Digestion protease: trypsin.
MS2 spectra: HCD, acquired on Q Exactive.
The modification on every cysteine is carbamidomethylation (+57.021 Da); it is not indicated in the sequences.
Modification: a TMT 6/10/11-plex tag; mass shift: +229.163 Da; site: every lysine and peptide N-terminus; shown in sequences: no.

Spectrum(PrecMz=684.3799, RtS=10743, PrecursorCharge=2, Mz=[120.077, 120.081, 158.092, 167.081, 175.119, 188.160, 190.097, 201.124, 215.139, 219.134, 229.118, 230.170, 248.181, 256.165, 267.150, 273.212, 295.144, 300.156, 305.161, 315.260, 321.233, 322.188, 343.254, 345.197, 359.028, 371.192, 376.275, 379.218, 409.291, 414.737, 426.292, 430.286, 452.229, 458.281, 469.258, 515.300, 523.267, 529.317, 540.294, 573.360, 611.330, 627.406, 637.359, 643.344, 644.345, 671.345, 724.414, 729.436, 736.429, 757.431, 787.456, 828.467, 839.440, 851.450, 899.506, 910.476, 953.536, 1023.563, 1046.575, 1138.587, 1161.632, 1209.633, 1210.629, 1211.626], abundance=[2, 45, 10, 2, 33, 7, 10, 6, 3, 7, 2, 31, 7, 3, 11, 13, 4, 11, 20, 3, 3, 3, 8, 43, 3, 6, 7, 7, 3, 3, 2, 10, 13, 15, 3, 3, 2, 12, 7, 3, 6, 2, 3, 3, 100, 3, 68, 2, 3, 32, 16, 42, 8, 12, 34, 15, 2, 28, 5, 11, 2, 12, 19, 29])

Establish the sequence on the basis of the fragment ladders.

Converting the precursor at m/z 684.3799 (2+) to neutral mass gives 1366.745 Da.

y ions, from the C-terminus, starting at water plus a proton (19.018):
y1 175.119: +156.101 = R
y2 322.188: +147.069 = F
y3 469.258: +147.070 = F
y4 540.294: +71.036 = A
y5 611.330: +71.036 = A
y6 724.414: +113.084 = L/I
y7 839.440: +115.026 = D
y8 910.476: +71.036 = A
y9 1023.563: +113.087 = L/I
Remainder from the last y ion to MH+: 344.19 = D with the terminal +229.16

b series from the N-terminal end, starting value H+ (1.007):
b1 345.197: +344.190 = D with the terminal +229.16
b2 458.281: +113.084 = L/I
b3 529.317: +71.036 = A
b4 644.345: +115.028 = D
b5 757.431: +113.086 = L/I
b6 828.467: +71.036 = A
b7 899.506: +71.039 = A
b8 1046.575: +147.069 = F
MH+ less water exceeds the last b ion by 303.17, corresponding to a gap (could be F + R, in either order)

Peptide: DLADIAAFFR | calculated mass: 1366.745 Da. The steps do not tell L from I, so the letters chosen there are not shown by the ladders.

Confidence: 0.99
Fragment ions:
y1 +R: 175.12
y2 +F: 322.19
y3 +F: 469.26
y4 +A: 540.29
y5 +A: 611.33
y6 +I: 724.41
y7 +D: 839.44
y8 +A: 910.48
y9 +L: 1023.56
b1 +D: 345.20
b2 +L: 458.28
b3 +A: 529.32
b4 +D: 644.35
b5 +I: 757.43
b6 +A: 828.47
b7 +A: 899.51
b8 +F: 1046.58
y1-NH3: 158.09
y2-NH3: 305.16
y3-NH3: 452.23
y4-NH3: 523.27
a2: 430.29
a5: 729.44
int. DI-CO: 201.12
int. DI: 229.12
int. IAA: 256.17
int. FF-CO: 267.15
int. FF: 295.14
int. LAD: 300.16
int. ADIA: 371.19
immonium F: 120.08
intact tag: 230.17